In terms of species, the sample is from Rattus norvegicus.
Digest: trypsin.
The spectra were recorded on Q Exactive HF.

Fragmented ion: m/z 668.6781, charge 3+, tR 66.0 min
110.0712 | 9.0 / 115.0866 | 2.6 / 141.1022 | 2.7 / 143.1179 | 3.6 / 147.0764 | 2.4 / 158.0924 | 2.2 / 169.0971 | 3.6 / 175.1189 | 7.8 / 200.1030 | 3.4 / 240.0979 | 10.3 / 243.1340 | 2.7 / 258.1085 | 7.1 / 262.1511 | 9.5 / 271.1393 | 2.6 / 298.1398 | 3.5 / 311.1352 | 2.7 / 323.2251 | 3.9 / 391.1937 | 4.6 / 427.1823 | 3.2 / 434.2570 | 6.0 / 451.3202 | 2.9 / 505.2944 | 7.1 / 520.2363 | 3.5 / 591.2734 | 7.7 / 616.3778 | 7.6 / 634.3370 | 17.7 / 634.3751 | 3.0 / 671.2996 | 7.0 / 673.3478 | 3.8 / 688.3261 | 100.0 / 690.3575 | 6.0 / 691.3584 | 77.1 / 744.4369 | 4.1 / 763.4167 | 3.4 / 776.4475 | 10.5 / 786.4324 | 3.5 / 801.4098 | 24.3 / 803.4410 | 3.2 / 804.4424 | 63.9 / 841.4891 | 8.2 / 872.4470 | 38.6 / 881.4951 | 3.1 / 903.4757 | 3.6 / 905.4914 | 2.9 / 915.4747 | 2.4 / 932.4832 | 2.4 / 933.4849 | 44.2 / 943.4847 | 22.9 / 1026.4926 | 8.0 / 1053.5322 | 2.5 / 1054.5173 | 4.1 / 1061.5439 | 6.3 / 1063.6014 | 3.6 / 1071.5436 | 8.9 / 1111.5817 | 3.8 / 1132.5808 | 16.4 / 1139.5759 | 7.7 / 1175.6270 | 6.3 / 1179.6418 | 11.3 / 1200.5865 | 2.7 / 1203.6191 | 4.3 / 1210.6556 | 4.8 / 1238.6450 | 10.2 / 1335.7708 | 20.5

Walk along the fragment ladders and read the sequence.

With m/z 668.6781 and charge 3+, the precursor has a neutral mass of 2003.012 Da.

y ladder, read from the C-terminal end, beginning with water plus a proton (19.018):
y1 175.1189: +156.1011 = R
y2 262.1511: +87.0322 = S
y3 391.1937: +129.0426 = E
y4 520.2363: +129.0426 = E
y5 591.2734: +71.0371 = A
y6 688.3261: +97.0527 = P
y7 801.4098: +113.0837 = L/I
y8 872.4470: +71.0372 = A
y9 943.4847: +71.0377 = A
y10 1071.5436: +128.0589 = Q
y11 1200.5865: +129.0429 = E
How far from the last y ion to MH+? 803.43 = an unassigned stretch

In the b series, reading runs from the N-terminus and begins at a proton (1.007):
b1 434.2570: +433.2497 = E with the terminal +304.21
b2 505.2944: +71.0374 = A
b3 634.3370: +129.0426 = E
b4 691.3584: +57.0214 = G
b5 804.4424: +113.0840 = L/I
b6 933.4849: +129.0425 = E
b7 1061.5439: +128.0590 = Q
b8 1132.5808: +71.0369 = A
b9 1203.6191: +71.0383 = A

Record: peptide [TMTpro]-EAEGLEQAALPAEESR, matched; mass 2003.013 Da, calculated. The ladders do not distinguish L from I.

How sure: very strong
Explained peaks:
| m/z | ion |
|---|---|
| 688.3261 | y6 |
| 691.3584 | b4 |
| 804.4424 | b5 |
| 933.4849 | b6 |
| 872.4470 | y8 |
| 801.4098 | y7 |
| 943.4847 | y9 |
| 634.3370 | b3 |
| 1132.5808 | b8 |
| 776.4475 | a5 |
| 240.0979 | internal EQ-H2O |
| 262.1511 | y2 |
| 1071.5436 | y10 |
| 175.1189 | y1 |
| 591.2734 | y5 |
| 258.1085 | internal EQ |
| 505.2944 | b2 |
| 671.2996 | y6-NH3 |
| 1175.6270 | a9 |
| 1061.5439 | b7 |
| 434.2570 | b1 |
| 391.1937 | y3 |
| 1203.6191 | b9 |
| 1054.5173 | y10-NH3 |
| 673.3478 | b4-H2O |
| 169.0971 | internal PA |
| 298.1398 | internal PAE |
| 786.4324 | b5-H2O |
| 520.2363 | y4 |
| 200.1030 | internal QA |
| 427.1823 | internal PAEE |
| 905.4914 | a6 |
| 243.1340 | internal LE |
| 1200.5865 | y11 |
| 141.1022 | internal PA-CO |
| 271.1393 | internal QAA |
| 1053.5322 | y10-H2O |
| 915.4747 | b6-H2O |
| 158.0924 | y1-NH3 |